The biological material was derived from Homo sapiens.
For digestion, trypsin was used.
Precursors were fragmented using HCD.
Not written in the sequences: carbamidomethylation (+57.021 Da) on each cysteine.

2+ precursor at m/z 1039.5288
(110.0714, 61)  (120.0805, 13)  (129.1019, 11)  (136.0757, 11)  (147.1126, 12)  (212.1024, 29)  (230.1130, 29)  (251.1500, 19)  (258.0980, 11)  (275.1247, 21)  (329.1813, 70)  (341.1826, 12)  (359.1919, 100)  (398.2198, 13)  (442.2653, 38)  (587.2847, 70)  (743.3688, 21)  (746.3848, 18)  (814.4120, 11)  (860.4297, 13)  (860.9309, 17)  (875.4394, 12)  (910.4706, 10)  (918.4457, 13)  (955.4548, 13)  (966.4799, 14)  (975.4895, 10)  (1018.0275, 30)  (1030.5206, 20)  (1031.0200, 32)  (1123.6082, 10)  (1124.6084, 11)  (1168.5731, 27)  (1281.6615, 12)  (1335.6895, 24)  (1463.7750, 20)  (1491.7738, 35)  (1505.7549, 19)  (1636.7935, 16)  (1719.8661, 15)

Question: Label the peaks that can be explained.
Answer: 147.1126 -> y1+, 359.1919 -> y3+, 587.2847 -> y5+, 743.3688 -> y7+, 955.4548 -> y9+, 1168.5731 -> y11+, 1281.6615 -> y12+, 1505.7549 -> y14+, 1636.7935 -> y15+, 875.4394 -> y16++, 230.1130 -> b2+, 329.1813 -> b3+, 442.2653 -> b4+, 910.4706 -> b8+, 1123.6082 -> b10+, 1335.6895 -> b12+, 1491.7738 -> b14+, 746.3848 -> b14++, 1719.8661 -> b16+, 860.4297 -> b16++, 966.4799 -> b18++, 129.1019 -> y1-H2O+, 341.1826 -> y3-H2O+, 212.1024 -> b2-H2O+, 1463.7750 -> a14+, 1030.5206 -> precursor-H2O++, 1031.0200 -> precursor-NH3++, 251.1500 -> int. HL, 110.0714 -> imm H, 860.9309 -> b16++ iso1, 1124.6084 -> b10+ iso1

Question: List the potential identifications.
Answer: (carb)-SVVLMSHLGRPDGVPMPDK, probability 99%

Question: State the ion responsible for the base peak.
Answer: m/z 359.1919 corresponds to y3+, i.e. the last 3 residues (PDK), charge 1+.